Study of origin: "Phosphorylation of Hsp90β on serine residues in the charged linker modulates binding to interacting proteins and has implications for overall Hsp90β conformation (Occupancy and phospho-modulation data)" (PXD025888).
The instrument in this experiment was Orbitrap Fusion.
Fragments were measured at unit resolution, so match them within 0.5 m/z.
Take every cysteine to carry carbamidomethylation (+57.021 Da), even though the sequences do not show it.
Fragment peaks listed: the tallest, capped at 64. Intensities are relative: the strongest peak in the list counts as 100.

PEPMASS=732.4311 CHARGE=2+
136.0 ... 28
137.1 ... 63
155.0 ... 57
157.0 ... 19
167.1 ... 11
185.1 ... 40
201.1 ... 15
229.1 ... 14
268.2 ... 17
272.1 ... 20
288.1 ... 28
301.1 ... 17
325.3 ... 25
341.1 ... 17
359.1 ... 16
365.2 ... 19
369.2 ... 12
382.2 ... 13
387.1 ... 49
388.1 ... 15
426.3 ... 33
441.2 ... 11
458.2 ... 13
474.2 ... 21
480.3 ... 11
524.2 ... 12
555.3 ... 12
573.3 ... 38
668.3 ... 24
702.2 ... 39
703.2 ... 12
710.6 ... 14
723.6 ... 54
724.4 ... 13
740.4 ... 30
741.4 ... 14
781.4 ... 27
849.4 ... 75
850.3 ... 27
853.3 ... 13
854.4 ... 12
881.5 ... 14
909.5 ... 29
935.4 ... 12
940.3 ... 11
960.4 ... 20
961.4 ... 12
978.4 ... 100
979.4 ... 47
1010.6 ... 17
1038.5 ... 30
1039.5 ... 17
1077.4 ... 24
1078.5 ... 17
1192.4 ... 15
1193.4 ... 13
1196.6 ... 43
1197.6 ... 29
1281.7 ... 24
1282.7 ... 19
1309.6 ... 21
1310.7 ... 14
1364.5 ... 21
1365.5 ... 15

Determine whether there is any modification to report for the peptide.
Yes. Modification list: a heavy SILAC label on R1 and a heavy SILAC label on K13.

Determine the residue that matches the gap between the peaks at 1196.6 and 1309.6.
Observed difference: 113.0. Matching residue: leucine or isoleucine (L/I). Residue mass: 113.1.

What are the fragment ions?
y1-H2O	137.1
y1	155.0
prec-H2O++	723.6
b11	1196.6
y4	426.3
b9	1038.5
b8	909.5
b11 M+1	1197.6
b7	781.4
y3	325.3
a12	1281.7
b6	668.3
b12	1309.6
y2	268.2
a9	1010.6
b9 M+1	1039.5
b12 M+1	1310.7
a8	881.5
y5	555.3
b4	480.3

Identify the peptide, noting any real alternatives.
* R[Label:13C(6)15N(4)]LTVTSLQETGLK[Label:13C(6)15N(2)] (confidence 99%)

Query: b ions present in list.
b4, b6, b7, b8, b9, b11 and b12.